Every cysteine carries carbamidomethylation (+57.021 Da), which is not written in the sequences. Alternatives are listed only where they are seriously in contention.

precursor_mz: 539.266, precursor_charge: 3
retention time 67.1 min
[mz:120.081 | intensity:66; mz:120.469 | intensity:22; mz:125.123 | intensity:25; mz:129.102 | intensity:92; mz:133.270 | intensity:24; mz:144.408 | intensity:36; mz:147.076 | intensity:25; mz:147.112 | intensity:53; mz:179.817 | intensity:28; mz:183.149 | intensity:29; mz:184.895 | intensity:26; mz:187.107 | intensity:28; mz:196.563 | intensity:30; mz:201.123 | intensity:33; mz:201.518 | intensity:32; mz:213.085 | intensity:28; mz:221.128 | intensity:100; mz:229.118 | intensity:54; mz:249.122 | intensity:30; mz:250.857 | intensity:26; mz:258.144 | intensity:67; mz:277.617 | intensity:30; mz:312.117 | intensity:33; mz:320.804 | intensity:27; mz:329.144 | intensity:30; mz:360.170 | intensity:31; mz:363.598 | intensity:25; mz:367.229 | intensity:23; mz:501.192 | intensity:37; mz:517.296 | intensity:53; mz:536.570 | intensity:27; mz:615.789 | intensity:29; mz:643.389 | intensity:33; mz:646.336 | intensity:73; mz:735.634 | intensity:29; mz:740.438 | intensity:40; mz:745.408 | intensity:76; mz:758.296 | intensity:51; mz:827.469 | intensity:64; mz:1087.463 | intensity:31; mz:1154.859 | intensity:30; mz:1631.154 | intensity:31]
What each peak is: [(129.10, "y1-18"), (147.11, "y1"), (258.14, "y2-17"), (312.12, "b3-17"), (329.14, "b3"), (517.30, "y4"), (646.34, "y5"), (745.41, "y6"), (758.30, "b7")]
Best hit: QEAAENDIVELEQK (confidence 0.90)
Elemental formula: C67H110N18O28
Theoretical neutral mass: 1614.7737 Da
Backbone bonds with an ion: 6 of 13
Order not fixed by the main ion series: Q1-A3, A4-D7, L11-Q13

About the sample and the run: Taxonomy: Sparus aurata. Digest: trypsin. The mass spectrometer was Q Exactive.